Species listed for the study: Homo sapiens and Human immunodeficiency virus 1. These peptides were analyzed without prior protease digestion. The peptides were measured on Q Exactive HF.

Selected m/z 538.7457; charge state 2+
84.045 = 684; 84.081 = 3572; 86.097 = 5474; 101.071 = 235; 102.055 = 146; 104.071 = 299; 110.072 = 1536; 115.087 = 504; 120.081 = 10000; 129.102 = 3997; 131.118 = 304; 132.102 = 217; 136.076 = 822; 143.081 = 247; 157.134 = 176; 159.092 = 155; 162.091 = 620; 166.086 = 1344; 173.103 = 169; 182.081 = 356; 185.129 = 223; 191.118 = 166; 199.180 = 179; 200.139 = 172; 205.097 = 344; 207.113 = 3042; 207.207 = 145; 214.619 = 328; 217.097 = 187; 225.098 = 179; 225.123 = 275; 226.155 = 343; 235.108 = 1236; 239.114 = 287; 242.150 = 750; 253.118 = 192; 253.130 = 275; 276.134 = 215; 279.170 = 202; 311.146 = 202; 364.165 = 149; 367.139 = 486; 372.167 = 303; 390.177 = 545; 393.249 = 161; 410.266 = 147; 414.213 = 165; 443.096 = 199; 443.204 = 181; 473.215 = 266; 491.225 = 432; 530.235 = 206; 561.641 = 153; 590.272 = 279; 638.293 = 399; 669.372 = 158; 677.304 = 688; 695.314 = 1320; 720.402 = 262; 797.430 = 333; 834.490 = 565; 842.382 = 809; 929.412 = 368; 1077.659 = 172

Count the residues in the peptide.
Length: 9 residues.

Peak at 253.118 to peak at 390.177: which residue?
Gap: 137.059 | Match: histidine (H) | Residue mass: 137.059

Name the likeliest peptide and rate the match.
1. FSFGFTHSF 99%

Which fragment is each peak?
  166.086 y1
  253.118 y2
  390.177 y3
  491.225 y4
  638.293 y5
  695.314 y6
  842.382 y7
  929.412 y8
  235.108 b2
  372.167 y3-H2O
  473.215 y4-H2O
  677.304 y6-H2O
  217.097 b2-H2O
  364.165 b3-H2O
  207.113 a2
  530.235 p-NH3(2+)
  205.097 internal FG
  225.098 internal HS
  239.114 internal TH
  443.204 internal GFTH
  110.072 immonium H
  120.081 immonium F